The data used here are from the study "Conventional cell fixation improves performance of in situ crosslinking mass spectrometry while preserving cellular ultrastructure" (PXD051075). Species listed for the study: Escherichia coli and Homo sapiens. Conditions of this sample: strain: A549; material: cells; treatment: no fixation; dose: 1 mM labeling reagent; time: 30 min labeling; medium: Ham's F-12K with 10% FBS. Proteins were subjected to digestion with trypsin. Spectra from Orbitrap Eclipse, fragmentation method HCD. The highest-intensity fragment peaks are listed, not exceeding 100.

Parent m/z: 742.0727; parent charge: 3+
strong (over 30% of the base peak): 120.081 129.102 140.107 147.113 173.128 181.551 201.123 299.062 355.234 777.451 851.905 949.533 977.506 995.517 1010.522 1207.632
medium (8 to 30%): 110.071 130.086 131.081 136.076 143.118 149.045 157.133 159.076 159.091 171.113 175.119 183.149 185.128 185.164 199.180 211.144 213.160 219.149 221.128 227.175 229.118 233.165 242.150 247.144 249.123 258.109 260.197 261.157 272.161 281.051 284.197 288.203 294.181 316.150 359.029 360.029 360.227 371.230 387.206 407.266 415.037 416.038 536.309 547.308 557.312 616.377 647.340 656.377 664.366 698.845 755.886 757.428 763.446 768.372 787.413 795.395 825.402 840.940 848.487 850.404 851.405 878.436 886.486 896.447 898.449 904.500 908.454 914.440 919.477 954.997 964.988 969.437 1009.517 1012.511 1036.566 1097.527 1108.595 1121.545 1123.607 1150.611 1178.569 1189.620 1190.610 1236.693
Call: GLK[Propionyl]MAVTFIGNSTAIQELFK 90%
PTMs: propionylation on K3; Calculated mass: 2223.1973 Da; Share of listed intensity explained: 32%; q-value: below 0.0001; Protein match: Tubulin beta chain (TUBB, P07437); Position in protein: 360-379; Taxon: Homo sapiens
Peak annotations: y1 147.113 | y2 294.181 | y3 407.266 | y4 536.309 | y5 664.366 | y6 777.451 | y7 848.487 | y8 949.533 | y9 1036.566 | y10 1150.611 | y11 1207.632 | b2 171.113 | b3 355.234 | b5 557.312 | b6 656.377 | b7 757.428 | b8 904.500 | y1-H2O 129.102 | y1-NH3 130.086 | y5-NH3 647.340 | y11-H2O 1189.620 | y11-NH3 1190.610 | b8-H2O 886.486 | a2 143.118 | internal AVT 272.161 | internal K[Propionyl]MA 387.206 | immonium F 120.081